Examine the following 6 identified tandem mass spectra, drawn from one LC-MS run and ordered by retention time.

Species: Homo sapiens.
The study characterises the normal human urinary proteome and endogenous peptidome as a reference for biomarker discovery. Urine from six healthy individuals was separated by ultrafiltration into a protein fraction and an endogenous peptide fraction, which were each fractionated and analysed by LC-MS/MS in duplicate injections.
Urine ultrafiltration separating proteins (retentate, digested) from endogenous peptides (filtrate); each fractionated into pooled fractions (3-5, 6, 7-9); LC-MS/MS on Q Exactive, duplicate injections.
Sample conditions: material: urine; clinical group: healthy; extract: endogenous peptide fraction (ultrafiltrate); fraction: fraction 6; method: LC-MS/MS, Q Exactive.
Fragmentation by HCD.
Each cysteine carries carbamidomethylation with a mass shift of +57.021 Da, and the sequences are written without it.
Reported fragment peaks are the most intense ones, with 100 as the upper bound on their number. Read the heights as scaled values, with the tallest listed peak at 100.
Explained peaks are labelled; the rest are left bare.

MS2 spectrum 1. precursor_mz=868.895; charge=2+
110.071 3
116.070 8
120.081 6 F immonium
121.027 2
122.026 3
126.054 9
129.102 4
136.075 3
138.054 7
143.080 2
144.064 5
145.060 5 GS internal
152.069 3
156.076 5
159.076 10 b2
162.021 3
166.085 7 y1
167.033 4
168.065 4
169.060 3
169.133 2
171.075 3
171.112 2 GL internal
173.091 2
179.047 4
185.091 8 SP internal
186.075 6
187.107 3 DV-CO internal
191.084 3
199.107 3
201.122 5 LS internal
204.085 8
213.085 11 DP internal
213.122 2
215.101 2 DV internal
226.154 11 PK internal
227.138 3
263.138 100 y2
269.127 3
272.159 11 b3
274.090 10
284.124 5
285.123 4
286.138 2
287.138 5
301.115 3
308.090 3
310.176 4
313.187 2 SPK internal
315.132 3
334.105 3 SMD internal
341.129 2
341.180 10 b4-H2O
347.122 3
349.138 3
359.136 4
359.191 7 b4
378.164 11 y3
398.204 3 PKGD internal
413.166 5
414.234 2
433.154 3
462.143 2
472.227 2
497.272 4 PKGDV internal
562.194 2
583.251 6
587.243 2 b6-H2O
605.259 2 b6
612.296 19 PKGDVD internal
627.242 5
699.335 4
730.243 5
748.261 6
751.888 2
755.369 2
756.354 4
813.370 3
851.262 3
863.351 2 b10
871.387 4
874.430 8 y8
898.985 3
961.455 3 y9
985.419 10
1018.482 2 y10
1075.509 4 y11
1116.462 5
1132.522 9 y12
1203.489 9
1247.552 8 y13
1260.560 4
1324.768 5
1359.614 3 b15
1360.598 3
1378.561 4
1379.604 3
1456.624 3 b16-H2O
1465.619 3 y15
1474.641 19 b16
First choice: TGLSMDGGGSPKGDVDPF 99%
Chemical formula: C73H113N19O28S; Species: Homo sapiens; Neutral mass: 1735.775 Da; Order not fixed by the main ion series: T1-G2, P11-V15

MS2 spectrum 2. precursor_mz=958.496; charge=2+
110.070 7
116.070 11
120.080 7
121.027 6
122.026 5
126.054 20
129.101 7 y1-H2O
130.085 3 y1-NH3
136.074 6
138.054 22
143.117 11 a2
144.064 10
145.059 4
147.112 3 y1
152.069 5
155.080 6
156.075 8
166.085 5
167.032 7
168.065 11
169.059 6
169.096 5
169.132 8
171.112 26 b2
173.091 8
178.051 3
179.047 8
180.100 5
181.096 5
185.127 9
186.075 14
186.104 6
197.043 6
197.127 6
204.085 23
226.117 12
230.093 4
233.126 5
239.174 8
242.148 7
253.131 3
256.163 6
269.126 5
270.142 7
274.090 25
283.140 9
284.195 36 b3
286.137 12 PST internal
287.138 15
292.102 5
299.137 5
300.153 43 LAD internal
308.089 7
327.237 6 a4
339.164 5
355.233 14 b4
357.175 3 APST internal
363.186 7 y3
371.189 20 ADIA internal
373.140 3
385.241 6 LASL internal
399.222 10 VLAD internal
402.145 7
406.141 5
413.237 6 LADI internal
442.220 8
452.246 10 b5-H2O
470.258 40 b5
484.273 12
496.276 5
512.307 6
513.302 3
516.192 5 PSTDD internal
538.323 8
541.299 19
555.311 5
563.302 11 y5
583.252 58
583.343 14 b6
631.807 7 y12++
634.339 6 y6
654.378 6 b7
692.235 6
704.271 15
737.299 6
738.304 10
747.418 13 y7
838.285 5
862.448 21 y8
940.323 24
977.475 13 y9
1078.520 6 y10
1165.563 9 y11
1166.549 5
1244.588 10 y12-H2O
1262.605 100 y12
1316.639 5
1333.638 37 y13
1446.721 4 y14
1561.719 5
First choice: AVLADIAPSTDDLASLSEK 99%
Chemical formula: C82H138N20O32; Species: Homo sapiens; Neutral mass: 1914.977 Da; Order not fixed by the main ion series: A1-V2, S15-L16, S17-E18

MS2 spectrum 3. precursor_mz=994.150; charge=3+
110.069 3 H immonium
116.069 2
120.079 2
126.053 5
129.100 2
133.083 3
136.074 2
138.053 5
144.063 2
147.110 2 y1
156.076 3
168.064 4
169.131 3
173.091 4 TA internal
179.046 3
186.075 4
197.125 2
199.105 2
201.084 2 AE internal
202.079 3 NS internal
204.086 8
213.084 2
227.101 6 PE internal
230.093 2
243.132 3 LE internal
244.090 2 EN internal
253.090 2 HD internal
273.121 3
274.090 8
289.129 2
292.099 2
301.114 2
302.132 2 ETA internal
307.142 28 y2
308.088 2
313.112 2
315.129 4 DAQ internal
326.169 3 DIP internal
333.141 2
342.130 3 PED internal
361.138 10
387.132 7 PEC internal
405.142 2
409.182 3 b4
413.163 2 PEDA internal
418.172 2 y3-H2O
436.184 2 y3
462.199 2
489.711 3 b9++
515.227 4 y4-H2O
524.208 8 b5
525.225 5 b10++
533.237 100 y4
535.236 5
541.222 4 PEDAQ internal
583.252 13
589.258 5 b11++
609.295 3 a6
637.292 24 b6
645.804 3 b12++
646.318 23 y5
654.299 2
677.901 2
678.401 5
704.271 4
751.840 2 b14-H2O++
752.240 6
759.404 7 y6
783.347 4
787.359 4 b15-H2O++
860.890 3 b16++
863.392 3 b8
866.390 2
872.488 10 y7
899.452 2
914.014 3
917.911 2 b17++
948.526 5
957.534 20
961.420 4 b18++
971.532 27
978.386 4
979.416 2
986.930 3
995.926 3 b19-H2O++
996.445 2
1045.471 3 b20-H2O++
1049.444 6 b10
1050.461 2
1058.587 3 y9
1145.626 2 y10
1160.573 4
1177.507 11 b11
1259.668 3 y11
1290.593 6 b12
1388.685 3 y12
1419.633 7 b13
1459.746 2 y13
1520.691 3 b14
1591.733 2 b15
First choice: DGVHDIPEDAQLETAENSSVIIIPECK via the M+1 peak 90%
Chemical formula: C126H203N33O48S; Species: Homo sapiens; Neutral mass: 2979.428 Da (M+1 peak); Order not fixed by the main ion series: D1-H4, P7-E8, S19-V20

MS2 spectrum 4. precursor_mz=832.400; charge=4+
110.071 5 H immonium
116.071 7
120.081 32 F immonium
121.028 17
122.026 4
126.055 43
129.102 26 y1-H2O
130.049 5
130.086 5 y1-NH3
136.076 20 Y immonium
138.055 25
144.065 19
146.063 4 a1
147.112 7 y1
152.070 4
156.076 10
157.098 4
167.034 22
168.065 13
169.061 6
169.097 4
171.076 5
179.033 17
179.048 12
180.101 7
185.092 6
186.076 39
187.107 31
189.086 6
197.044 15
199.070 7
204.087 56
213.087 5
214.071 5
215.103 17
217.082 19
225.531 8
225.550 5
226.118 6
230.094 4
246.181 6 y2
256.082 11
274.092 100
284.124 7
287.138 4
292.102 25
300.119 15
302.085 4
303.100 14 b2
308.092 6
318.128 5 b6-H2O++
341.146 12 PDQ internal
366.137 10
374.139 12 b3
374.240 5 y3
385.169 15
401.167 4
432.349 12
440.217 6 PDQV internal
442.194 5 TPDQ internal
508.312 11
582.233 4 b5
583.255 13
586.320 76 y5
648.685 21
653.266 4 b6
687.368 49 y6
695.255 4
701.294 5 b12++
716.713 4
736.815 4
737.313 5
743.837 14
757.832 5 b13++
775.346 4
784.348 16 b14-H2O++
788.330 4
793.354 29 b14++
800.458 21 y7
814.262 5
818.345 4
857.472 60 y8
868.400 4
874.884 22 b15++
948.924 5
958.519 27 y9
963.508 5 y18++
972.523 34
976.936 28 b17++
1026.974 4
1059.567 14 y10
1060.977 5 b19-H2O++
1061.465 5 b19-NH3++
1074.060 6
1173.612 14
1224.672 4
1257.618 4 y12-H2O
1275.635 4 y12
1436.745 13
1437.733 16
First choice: (+42.01)-MEAAHAKTTEECLAYFGVSETTGLTPDQVK 90%
Chemical formula: C143H224N36O51S2; Species: Homo sapiens; Neutral mass: 3325.571 Da; Order not fixed by the main ion series: M1-E2, A4-H5, K7-C12, F16-G17, S19-E20, P26-D27

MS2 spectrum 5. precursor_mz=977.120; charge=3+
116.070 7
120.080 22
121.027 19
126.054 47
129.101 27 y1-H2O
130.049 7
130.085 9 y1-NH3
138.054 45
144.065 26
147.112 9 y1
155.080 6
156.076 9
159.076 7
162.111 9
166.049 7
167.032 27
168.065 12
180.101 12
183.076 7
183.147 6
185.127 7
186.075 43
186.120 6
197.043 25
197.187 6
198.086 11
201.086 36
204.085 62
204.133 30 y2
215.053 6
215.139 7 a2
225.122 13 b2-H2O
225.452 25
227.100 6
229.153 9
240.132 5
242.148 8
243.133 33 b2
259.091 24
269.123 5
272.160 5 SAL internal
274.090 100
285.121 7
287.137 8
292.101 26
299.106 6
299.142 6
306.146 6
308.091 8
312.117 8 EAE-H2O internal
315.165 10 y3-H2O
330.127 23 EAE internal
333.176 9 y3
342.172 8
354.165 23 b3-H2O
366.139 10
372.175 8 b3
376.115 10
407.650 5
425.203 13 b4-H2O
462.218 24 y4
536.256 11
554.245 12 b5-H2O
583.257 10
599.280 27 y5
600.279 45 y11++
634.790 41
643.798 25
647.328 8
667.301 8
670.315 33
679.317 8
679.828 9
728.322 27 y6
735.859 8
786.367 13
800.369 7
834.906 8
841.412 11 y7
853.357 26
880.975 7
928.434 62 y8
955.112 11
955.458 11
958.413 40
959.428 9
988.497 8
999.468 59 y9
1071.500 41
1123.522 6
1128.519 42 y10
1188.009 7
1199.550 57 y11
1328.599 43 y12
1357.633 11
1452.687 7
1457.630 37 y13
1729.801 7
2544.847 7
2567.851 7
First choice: Q(+0.98)LEAEKMELQSALEEAEASLEHEEGK 90%
Chemical formula: C122H197N31O50S; Species: Homo sapiens; Neutral mass: 2928.338 Da; Order not fixed by the main ion series: Q1-L2, A4-L13

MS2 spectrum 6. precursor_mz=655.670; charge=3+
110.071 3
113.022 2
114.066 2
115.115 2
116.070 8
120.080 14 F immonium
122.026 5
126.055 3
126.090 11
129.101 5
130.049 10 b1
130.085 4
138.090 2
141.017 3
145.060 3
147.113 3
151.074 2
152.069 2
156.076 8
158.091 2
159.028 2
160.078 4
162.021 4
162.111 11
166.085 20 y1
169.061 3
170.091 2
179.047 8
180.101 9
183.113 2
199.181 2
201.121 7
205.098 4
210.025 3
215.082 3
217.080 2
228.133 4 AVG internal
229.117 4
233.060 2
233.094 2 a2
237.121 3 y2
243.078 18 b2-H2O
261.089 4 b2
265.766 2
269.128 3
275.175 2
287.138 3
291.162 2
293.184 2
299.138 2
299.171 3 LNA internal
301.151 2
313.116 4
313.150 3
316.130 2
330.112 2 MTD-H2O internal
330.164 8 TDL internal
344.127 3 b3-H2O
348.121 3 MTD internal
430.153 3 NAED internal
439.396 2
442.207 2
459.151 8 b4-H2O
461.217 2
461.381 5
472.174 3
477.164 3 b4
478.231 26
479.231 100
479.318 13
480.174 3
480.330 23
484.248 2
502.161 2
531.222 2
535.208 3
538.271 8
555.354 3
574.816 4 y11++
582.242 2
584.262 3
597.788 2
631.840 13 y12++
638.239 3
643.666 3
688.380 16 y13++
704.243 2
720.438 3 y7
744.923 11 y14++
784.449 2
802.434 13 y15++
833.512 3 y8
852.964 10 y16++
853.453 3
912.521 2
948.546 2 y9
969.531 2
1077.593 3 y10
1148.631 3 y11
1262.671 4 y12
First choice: (+42.01)-SMTDLLNAEDIKKAVGAF 99%
Chemical formula: C86H141N21O29S; Species: Homo sapiens; Neutral mass: 1963.988 Da; Order not fixed by the main ion series: K12-G16